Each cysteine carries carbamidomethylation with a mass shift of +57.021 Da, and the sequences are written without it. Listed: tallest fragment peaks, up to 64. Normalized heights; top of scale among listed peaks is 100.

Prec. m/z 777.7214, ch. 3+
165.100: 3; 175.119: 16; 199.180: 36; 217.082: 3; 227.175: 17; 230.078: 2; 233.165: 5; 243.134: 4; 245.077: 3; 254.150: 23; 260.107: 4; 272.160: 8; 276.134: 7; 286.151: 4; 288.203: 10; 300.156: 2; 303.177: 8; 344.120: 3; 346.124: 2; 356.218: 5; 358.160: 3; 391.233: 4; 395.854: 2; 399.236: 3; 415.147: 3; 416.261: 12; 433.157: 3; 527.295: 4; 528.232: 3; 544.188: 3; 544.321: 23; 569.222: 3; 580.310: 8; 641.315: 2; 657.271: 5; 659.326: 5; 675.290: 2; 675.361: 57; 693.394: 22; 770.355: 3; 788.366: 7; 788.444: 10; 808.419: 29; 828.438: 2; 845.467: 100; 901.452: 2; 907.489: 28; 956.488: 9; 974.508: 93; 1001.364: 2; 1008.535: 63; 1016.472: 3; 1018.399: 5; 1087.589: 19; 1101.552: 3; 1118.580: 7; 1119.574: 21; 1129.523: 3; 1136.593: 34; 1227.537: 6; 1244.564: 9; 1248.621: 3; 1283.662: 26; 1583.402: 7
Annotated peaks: y1 +R (175.12), y2 +Q (303.18), y3 +L (416.26), y4 +Q (544.32), y5 +M (675.36), y6 +I (788.44), y7 +G (845.47), y8 +E (974.51), y9 +L (1087.59), b2 +LI (227.18), b3 +E (356.22), b6 +STD (659.33), b7 +E (788.37), b8 +L (901.45), b9 +D (1016.47), b11 +NN (1244.56), y2-NH3 (286.15), y3-NH3 (399.24), y4-NH3 (527.30), y7-NH3 (828.44), b6-H2O (641.32), b7-H2O (770.36), b11-NH3 (1227.54), a2 (199.18), ES internal (217.08), DN internal (230.08), IE internal (243.13), DE internal (245.08), MQ internal (260.11), LEG internal (300.16), DNN internal (344.12), TDE internal (346.12), DEL internal (358.16), ESTD internal (433.16)
Proposed peptides:
1. LIESTDELDNNLEGIMQLQR [almost certain]
Mods: none; Chemical formula: C97H163N27O37S; Intensity explained: 58%; Bond coverage: 15 of 19; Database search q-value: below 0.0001; Source protein: Spectrin beta chain (A0A3Q0KNV9); Protein positions: 982-1001; Organism: Schistosoma mansoni; Neutral mass: 2330.142 Da; Order not fixed by the main ion series: S4-D6
Likely co-fragmented peptide: ASLFQTVDLYELR (2+), giving b3 (272.16), y2 (288.20), y4 (580.31), y5 (693.39), y6 (808.42), y7 (907.49), y8 (1008.54), y9 (1136.59), y10 (1283.66)

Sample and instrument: Organism: Schistosoma mansoni. The sample: material: esophageal fragment; time: adult, 45 days after mouse infection. Protein cleavage by trypsin.